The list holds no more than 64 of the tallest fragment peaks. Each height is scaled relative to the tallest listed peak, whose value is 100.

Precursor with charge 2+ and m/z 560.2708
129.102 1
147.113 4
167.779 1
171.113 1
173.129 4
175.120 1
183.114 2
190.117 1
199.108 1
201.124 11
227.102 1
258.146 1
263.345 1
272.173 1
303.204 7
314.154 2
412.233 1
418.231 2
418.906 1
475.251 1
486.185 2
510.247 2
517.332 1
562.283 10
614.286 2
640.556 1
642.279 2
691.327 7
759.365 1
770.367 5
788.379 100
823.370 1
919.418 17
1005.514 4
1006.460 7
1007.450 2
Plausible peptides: {"LSMPESGN[Deamidated]GVK": "99%"}
Mass error: -0.6 ppm; Bonds covered: 9 of 10; Stretches of unproven order: G9-V10
Ions assigned: 129.102 [y1-H2O] | 147.113 [y1] | 173.129 [a2] | 183.114 [b2-H2O] | 199.108 [internal PE-CO] | 201.124 [b2] | 227.102 [internal PE] | 303.204 [y3] | 314.154 [b3-H2O] | 418.231 [y4] | 475.251 [y5] | 486.185 [internal PESGN[Deamidated]] | 562.283 [y6] | 691.327 [y7] | 770.367 [y8-H2O] | 788.379 [y8] | 919.418 [y9] | 1006.460 [y10]

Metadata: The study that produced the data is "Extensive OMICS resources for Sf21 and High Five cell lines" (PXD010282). Species in the dataset: Spodoptera frugiperda and Trichoplusia ni. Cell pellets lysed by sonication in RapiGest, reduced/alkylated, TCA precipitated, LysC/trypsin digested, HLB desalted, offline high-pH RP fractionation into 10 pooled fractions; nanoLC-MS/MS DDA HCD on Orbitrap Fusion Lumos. Sample details: strain: High Five; material: cells; extract: tryptic peptides, high pH reversed-phase prefractionated; method: MaxQuant Andromeda peak list, HCD FTMS. Peptides were produced with trypsin as the protease. Fragment peaks have been charge-reduced to 1+ wherever their charge could be determined.